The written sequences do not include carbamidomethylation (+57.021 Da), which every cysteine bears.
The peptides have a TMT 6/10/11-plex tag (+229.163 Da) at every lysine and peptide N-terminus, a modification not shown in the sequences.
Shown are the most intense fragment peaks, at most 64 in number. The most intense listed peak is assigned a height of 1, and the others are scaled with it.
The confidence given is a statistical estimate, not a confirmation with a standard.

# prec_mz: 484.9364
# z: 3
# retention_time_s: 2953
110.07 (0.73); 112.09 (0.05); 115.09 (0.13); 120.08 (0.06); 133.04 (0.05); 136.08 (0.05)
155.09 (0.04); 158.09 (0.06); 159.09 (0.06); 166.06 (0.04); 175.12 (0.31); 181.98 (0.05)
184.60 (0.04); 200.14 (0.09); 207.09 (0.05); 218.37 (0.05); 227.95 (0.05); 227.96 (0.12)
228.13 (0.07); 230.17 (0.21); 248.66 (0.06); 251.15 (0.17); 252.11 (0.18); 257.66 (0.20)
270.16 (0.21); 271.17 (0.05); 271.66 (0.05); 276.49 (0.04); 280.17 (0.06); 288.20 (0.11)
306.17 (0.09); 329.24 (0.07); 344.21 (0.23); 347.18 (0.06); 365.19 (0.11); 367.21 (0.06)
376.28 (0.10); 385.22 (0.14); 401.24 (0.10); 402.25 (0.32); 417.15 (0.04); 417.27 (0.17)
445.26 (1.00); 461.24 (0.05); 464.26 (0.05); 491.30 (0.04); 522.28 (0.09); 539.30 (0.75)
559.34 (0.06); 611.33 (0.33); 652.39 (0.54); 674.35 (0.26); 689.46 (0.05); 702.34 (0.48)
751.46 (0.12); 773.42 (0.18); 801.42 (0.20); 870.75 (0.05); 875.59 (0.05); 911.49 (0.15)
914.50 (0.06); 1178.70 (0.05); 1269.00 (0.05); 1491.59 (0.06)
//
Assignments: 175.12 y1, 288.20 y2, 402.25 y3, 539.30 y4, 270.16 y4(2+), 652.39 y5, 751.46 y6, 911.49 y7, 344.21 b1, 445.26 b2, 702.34 b4, 801.42 b5, 914.50 b6, 158.09 y1-17, 385.22 y3-17, 522.28 y4-17, 417.27 a2, 674.35 a4, 773.42 a5, 200.14 int NL-28, 228.13 int NL, 251.15 int LH, 252.11 int HN, 365.19 int LHN, 464.26 int VLHN, 110.07 immonium H, 112.09 immonium R-17, 133.04 immonium C(cam), 230.17 tag ion
Candidate sequences:
1) NTPCVLHNLR, probability 99%
Chemical formula: C59[13C]4H106N19[15N]O17S; Calculated monoisotopic mass: 1451.7870 Da; Error: +0.2 ppm; Explained intensity: 74%; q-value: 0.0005

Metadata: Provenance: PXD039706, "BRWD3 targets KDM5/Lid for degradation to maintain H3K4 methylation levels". Material from Drosophila melanogaster was analysed. Sample conditions: material: embryos; time: 18-24 h after egg laying; extract: anti-HA immunoprecipitation; mixed conditions: BRWD3-HA IP and Oregon-R control IP, 3 replicates each. Proteins were subjected to digestion with trypsin. Which instrument and fragmentation? Orbitrap Fusion and HCD.